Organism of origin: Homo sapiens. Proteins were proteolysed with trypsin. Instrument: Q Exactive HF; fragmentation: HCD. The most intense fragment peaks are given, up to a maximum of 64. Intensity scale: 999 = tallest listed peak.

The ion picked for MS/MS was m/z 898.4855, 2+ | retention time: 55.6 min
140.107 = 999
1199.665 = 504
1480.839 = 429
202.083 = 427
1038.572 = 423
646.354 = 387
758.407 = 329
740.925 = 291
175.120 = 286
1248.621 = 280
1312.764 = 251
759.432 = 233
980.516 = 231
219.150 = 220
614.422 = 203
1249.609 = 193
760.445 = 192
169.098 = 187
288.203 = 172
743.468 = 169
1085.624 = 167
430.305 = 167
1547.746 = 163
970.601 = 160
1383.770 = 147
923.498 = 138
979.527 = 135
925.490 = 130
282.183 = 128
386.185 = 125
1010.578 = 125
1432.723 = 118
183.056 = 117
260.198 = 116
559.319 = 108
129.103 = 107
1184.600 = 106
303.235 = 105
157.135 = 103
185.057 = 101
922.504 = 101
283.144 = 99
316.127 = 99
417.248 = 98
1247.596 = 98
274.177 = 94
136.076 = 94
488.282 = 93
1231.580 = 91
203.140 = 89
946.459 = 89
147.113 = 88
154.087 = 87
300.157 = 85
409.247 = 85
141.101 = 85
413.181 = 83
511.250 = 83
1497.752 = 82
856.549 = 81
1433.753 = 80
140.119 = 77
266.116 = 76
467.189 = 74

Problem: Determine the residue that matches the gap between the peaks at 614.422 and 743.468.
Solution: The match is glutamate (E): gap 129.046, residue mass 129.043.

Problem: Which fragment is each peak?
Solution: 147.113 [y1]; 260.198 [y2]; 430.305 [y4]; 614.422 [y5]; 743.468 [y6]; 856.549 [y7]; 970.601 [y8]; 1085.624 [y9]; 1199.665 [y10]; 1312.764 [y11]; 1480.839 [y13]; 740.925 [y13(2+)]; 202.083 [b2]; 316.127 [b3]; 413.181 [b4]; 129.103 [y1-H2O]; 185.057 [b2-NH3]; 467.189 [b5-NH3]; 282.183 [PAL internal]; 511.250 [PALND internal]

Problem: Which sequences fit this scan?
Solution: NSNPALNDNLEK[Propionyl]GLLK, 90%

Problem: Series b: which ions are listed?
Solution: b2, b3 and b4.

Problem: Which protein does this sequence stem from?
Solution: Chloride intracellular channel protein 1 (CLIC1, O00299), residues 120 to 135.

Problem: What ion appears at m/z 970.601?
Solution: At m/z 970.601 the ion is y8, which denotes the last 8 residues (NLEKGLLK), charge 1+.

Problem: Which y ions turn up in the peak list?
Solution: y1, y2, y4, y5, y6, y7, y8, y9, y10, y11 and y13.